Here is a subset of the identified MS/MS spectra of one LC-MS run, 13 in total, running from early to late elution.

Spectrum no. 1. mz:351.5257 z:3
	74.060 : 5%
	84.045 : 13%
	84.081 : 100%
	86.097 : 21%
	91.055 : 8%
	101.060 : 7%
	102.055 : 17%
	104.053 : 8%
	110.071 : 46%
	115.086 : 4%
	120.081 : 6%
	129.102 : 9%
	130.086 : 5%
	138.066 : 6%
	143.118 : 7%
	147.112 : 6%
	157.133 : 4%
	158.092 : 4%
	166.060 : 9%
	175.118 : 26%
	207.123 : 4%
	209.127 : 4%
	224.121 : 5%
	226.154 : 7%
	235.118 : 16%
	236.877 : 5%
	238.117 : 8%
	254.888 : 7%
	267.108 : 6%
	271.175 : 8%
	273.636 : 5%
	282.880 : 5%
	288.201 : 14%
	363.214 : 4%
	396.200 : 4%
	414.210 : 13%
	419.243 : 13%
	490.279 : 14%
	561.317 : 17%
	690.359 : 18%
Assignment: KPHEAAMLR
Posterior probability: 0.99
Not ruled out: none found
Peak labels: 175.118 is y1 | 288.201 is y2 | 419.243 is y3 | 490.279 is y4 | 561.317 is y5 | 690.359 is y6 | 414.210 is y7²⁺ | 226.154 is b2 | 363.214 is b3 | 158.092 is y1-NH3 | 271.175 is y2-NH3 | 209.127 is b2-NH3 | 238.117 is b4-NH3²⁺ | 273.636 is b5-NH3²⁺ | 207.123 is int PH-CO | 235.118 is int PH | 267.108 is int HE | 84.045 is imm. E-H2O | 84.081 is imm. K-NH3 | 86.097 is imm. L/I | 102.055 is imm. E | 104.053 is imm. M | 110.071 is imm. H

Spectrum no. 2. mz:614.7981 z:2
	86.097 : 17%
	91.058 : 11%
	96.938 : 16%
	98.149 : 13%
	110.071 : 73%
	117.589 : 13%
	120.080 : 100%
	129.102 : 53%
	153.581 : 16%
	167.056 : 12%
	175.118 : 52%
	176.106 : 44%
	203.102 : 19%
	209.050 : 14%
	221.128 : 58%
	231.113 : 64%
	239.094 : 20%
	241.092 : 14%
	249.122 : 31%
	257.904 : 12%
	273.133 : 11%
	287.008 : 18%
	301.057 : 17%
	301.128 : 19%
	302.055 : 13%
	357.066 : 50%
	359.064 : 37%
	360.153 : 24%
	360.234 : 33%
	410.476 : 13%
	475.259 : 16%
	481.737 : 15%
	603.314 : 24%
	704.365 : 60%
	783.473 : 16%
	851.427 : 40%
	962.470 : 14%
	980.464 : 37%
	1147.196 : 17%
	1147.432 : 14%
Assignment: FTEFTQDGKR
Posterior probability: 0.99
Not ruled out: none found
Peak labels: 175.118 is y1 | 360.234 is y3 | 475.259 is y4 | 603.314 is y5 | 704.365 is y6 | 851.427 is y7 | 980.464 is y8 | 249.122 is b2 | 962.470 is y8-H2O | 481.737 is y8-H2O²⁺ | 231.113 is b2-H2O | 360.153 is b3-H2O | 221.128 is a2 | 120.080 is imm. F

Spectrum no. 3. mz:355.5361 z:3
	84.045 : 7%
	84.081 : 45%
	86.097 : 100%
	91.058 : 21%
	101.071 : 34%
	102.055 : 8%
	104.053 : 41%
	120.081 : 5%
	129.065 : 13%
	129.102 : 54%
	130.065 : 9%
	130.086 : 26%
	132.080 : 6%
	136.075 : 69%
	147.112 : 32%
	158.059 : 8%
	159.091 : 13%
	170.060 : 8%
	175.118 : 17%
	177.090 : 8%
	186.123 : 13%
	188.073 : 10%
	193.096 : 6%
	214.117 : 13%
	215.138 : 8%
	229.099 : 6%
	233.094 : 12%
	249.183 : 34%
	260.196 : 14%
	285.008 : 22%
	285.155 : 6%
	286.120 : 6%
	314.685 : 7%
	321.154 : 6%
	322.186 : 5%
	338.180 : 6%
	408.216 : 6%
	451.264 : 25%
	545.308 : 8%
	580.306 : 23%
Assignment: LEGKDYVIK
Posterior probability: 0.90
Not ruled out: none found
Peak labels: 147.112 is y1 | 260.196 is y2 | 129.102 is y1-H2O | 130.086 is y1-NH3 | 215.138 is a2 | 84.045 is imm. E-H2O | 84.081 is imm. K-NH3 | 86.097 is imm. L/I | 102.055 is imm. E | 136.075 is imm. Y

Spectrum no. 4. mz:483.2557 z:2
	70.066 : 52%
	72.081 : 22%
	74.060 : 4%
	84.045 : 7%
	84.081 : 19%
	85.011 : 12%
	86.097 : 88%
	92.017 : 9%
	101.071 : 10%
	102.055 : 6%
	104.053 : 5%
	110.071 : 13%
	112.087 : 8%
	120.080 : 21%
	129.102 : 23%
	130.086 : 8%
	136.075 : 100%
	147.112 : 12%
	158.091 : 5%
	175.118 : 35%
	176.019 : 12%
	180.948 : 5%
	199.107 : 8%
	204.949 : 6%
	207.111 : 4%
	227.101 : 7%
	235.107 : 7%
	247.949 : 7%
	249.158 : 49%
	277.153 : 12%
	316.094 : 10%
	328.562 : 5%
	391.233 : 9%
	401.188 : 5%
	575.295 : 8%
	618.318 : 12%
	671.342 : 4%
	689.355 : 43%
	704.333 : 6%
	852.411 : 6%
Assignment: LYASLQDR
Posterior probability: 0.98
Not ruled out: none found
Peak labels: 175.118 is y1 | 618.318 is y5 | 689.355 is y6 | 852.411 is y7 | 277.153 is b2 | 158.091 is y1-NH3 | 671.342 is y6-H2O | 249.158 is a2 | 207.111 is int YA-CO | 235.107 is int YA | 84.045 is imm. Q-NH3 | 86.097 is imm. L/I | 101.071 is imm. Q | 112.087 is imm. R-NH3 | 136.075 is imm. Y

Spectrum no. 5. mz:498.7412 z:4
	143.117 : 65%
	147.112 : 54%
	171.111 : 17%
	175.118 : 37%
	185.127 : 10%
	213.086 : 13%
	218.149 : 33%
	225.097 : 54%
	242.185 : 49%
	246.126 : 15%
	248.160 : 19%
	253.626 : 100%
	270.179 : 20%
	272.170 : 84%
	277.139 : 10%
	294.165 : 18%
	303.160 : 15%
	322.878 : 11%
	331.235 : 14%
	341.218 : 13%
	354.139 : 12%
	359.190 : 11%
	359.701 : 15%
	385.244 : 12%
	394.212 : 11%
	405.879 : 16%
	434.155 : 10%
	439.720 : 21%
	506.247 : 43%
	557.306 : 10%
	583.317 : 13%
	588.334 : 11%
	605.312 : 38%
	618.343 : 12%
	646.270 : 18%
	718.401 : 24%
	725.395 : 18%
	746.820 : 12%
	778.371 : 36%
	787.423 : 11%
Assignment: AVSHEEEGPHAM[Oxidation]LGAELAK
Posterior probability: 0.90
Not ruled out: none found
Peak labels: 147.112 is y1 | 218.149 is y2 | 331.235 is y3 | 588.334 is y6 | 171.111 is b2 | 646.270 is b12²⁺ | 143.117 is a2 | 354.139 is int SHE

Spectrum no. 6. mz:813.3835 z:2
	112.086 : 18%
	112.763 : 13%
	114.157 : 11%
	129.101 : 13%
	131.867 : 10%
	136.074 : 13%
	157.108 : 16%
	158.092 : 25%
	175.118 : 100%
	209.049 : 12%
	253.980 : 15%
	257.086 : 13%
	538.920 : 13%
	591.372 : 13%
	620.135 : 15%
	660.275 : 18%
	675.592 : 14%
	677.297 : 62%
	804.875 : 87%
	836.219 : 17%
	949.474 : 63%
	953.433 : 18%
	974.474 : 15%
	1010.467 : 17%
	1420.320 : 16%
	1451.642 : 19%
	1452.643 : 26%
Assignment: RQYNDLYGPTAGDR
Posterior probability: 0.90
Not ruled out: none found
Peak labels: 175.118 is y1 | 949.474 is y9 | 677.297 is b5 | 953.433 is b7 | 1010.467 is b8 | 1451.642 is b13 | 157.108 is y1-H2O | 158.092 is y1-NH3 | 1452.643 is y13-NH3 | 660.275 is b5-NH3 | 804.875 is p-NH3²⁺ | 112.086 is imm. R-NH3 | 136.074 is imm. Y

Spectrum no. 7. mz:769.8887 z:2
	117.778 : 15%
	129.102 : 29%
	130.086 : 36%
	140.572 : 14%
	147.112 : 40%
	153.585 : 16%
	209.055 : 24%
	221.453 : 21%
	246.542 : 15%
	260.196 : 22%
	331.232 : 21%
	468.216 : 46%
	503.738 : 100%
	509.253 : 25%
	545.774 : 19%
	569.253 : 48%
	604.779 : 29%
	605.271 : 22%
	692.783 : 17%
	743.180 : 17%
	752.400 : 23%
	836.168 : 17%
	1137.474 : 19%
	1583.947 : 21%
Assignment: RSHQPAEEAMAALK
Posterior probability: 0.99
Not ruled out: none found
Peak labels: 147.112 is y1 | 260.196 is y2 | 331.232 is y3 | 509.253 is b4 | 468.216 is b8²⁺ | 503.738 is b9²⁺ | 569.253 is b10²⁺ | 604.779 is b11²⁺ | 129.102 is y1-H2O | 130.086 is y1-NH3

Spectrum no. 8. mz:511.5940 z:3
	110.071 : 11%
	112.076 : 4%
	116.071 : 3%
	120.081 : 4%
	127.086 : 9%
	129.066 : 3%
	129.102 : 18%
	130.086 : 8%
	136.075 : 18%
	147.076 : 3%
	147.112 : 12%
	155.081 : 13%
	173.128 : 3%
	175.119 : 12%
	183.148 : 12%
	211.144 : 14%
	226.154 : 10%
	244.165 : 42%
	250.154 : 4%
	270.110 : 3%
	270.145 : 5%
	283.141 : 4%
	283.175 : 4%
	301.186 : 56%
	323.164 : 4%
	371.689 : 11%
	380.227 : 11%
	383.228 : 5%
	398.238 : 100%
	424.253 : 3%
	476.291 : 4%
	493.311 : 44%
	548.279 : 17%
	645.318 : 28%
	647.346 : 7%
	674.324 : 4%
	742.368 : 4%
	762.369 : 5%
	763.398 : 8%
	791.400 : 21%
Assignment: YRLDVSGPPGDQTK
Posterior probability: 0.90
Not ruled out: none found
Peak labels: 147.112 is y1 | 645.318 is y6 | 323.164 is y6²⁺ | 742.368 is y7 | 371.689 is y7²⁺ | 548.279 is b4 | 647.346 is b5 | 791.400 is b7 | 129.102 is y1-H2O | 130.086 is y1-NH3 | 116.071 is y2-NH3²⁺ | 136.075 is imm. Y

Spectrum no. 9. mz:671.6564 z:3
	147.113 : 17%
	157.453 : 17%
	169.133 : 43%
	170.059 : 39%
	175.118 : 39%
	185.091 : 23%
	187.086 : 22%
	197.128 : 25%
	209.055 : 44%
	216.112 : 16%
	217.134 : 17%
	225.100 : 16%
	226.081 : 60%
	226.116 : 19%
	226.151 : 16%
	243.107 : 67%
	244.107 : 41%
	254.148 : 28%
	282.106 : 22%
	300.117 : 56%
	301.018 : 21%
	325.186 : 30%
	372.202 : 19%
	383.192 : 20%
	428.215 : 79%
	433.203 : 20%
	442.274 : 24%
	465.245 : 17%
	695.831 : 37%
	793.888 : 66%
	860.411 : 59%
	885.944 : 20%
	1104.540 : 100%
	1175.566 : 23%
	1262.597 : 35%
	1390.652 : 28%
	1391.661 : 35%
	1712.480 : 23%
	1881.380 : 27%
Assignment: NQPSPVGASAPFPSKDREE
Posterior probability: 0.90
Not ruled out: none found
Peak labels: 433.203 is y3 | 860.411 is y7 | 1104.540 is y9 | 1175.566 is y10 | 1262.597 is y11 | 1390.652 is y13 | 695.831 is y13²⁺ | 793.888 is y15²⁺ | 885.944 is y17²⁺ | 243.107 is b2 | 225.100 is b2-H2O | 226.081 is b2-NH3 | 169.133 is int PV-CO | 185.091 is int PS | 197.128 is int PV | 226.116 is int QP | 254.148 is int PVG | 325.186 is int PVGA | 428.215 is int PSKD | 1391.661 is y13 iso1

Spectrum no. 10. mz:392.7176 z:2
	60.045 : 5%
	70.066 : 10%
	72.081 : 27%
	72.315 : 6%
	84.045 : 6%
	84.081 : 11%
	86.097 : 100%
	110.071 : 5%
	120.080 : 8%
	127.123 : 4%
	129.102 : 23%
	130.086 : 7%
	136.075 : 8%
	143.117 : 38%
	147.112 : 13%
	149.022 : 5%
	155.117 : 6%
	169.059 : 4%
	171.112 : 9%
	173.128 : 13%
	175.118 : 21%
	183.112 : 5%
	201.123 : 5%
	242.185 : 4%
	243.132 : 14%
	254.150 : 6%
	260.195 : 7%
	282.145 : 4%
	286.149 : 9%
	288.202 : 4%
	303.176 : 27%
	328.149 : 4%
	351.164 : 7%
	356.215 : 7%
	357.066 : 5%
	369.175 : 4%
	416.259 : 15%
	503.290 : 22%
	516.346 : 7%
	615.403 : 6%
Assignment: [Gln->pyro-Glu]-QGLSIQR
Posterior probability: 0.99
Not ruled out: none found
Peak labels: 175.118 is y1 | 303.176 is y2 | 416.259 is y3 | 503.290 is y4 | 169.059 is b2 | 282.145 is b3 | 369.175 is b4 | 286.149 is y2-NH3 | 351.164 is b4-H2O | 84.045 is a1 | 254.150 is a3 | 143.117 is int GL-CO | 171.112 is int GL | 173.128 is int LS-CO | 183.112 is int LS-H2O | 201.123 is int LS | 60.045 is imm. S | 86.097 is imm. L/I

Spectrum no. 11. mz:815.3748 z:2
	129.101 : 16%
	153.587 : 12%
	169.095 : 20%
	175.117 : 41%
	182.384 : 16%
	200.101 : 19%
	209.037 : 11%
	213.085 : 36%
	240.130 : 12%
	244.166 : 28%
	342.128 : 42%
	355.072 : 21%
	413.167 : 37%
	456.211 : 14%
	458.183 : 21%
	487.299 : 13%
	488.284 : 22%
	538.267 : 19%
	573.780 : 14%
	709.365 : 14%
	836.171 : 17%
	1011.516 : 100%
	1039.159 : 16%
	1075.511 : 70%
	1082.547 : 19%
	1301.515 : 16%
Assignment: AAPDEAPSDM[Oxidation]AAAAGLR
Posterior probability: 0.90
Not ruled out: none found
Peak labels: 175.117 is y1 | 487.299 is y5 | 1075.511 is y11 | 538.267 is y11²⁺ | 573.780 is y12²⁺ | 240.130 is b3 | 1011.516 is y11-CH4SO | 1082.547 is y12-CH4SO | 200.101 is int AAG | 342.128 is int PDE | 413.167 is int APDE

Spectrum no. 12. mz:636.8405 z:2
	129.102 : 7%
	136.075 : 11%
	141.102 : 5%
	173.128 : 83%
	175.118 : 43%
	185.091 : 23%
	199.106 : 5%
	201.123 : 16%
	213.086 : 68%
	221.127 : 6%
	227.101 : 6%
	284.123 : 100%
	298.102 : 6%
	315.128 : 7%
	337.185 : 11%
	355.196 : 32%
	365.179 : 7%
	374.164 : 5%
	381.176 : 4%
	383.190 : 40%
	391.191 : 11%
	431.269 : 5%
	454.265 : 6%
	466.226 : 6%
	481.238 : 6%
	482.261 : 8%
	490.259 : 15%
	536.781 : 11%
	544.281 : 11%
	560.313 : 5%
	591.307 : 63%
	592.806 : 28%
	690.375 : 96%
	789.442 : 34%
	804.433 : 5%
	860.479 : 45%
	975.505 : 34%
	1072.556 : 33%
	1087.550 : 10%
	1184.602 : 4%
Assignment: SLPDAVVTVTDR
Posterior probability: 0.99
Not ruled out: none found
Peak labels: 175.118 is y1 | 391.191 is y3 | 490.259 is y4 | 591.307 is y5 | 690.375 is y6 | 789.442 is y7 | 860.479 is y8 | 975.505 is y9 | 1072.556 is y10 | 536.781 is y10²⁺ | 201.123 is b2 | 374.164 is y3-NH3 | 466.226 is b5-H2O | 173.128 is a2 | 185.091 is int PD-CO | 213.086 is int PD | 284.123 is int PDA | 383.190 is int PDAV | 482.261 is int PDAVV

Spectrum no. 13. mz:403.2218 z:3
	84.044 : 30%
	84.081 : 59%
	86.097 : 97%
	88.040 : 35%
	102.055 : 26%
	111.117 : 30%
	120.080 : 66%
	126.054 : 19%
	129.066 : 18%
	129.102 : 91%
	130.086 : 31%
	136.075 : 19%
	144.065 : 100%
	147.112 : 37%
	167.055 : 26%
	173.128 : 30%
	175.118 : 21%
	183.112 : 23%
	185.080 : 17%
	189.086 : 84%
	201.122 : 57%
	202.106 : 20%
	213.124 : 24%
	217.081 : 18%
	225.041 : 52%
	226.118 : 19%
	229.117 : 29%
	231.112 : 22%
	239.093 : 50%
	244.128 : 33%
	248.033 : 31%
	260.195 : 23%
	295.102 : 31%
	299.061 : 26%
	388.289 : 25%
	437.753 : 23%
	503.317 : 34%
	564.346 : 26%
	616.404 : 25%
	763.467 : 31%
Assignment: DTVEFLDKIK
Posterior probability: 0.99
Not ruled out: none found
Peak labels: 147.112 is y1 | 260.195 is y2 | 388.289 is y3 | 503.317 is y4 | 616.404 is y5 | 763.467 is y6 | 217.081 is b2 | 129.102 is y1-H2O | 130.086 is y1-NH3 | 437.753 is y7-H2O²⁺ | 88.040 is a1 | 189.086 is a2 | 84.044 is imm. E-H2O | 84.081 is imm. K-NH3 | 86.097 is imm. L/I | 102.055 is imm. E | 120.080 is imm. F

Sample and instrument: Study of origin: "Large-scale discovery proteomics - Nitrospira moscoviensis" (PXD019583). The origin of the sample is Nitrospira moscoviensis. Sample details: run type: fraction series; strain: M-1; genome: NZ_CP011801.1; material: cells; medium: NOB mineral salts medium with nitrite; setting: membrane bioreactor, steady state; extract: soluble protein fraction, high pH reversed-phase fractionated; fraction: high pH fraction 3. Proteolysis was carried out with trypsin. Mass spectrometer: Q Exactive.